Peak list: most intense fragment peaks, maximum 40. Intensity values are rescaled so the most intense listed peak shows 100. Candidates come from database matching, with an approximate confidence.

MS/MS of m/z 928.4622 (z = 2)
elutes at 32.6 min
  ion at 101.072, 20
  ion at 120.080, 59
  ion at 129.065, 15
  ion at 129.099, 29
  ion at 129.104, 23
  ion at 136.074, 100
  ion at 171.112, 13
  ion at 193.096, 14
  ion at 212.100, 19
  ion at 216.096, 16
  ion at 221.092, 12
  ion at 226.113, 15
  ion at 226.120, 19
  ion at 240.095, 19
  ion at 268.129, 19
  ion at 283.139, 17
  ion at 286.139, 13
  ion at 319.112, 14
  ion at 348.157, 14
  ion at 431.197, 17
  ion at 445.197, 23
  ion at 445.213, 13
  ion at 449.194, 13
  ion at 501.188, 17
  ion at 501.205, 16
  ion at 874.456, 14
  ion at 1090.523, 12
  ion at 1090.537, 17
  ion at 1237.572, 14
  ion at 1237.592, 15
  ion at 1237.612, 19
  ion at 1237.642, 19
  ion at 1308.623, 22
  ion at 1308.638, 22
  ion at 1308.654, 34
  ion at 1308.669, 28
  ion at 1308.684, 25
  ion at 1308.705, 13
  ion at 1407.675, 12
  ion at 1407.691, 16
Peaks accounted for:
120.080 → Imm-F
136.074 → Imm-Y
171.112 → a2
268.129 → b3-H2O
286.139 → b3
348.157 → internal PSY
431.197 → b4-H2O
449.194 → b4
874.456 → y8
1090.537 → y10
1237.612 → y11
1308.638 → y12
1407.691 → y13
Sequences that fit:
  TPSYVAFTDTERLIGDA (prob. 90%)
Modified residues: none
Elemental formula: C82H126N20O29
Monoisotopic mass: 1854.9000 Da
Bond coverage: 6 of 16
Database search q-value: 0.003
Order not shown by the fragments: T1-S3, T8-D9, T10-A17

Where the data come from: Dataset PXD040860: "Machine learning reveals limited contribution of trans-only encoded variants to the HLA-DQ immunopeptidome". Taxon: Homo sapiens. No protease step here; the peptides were measured undigested. Data acquired on TripleTOF 5600.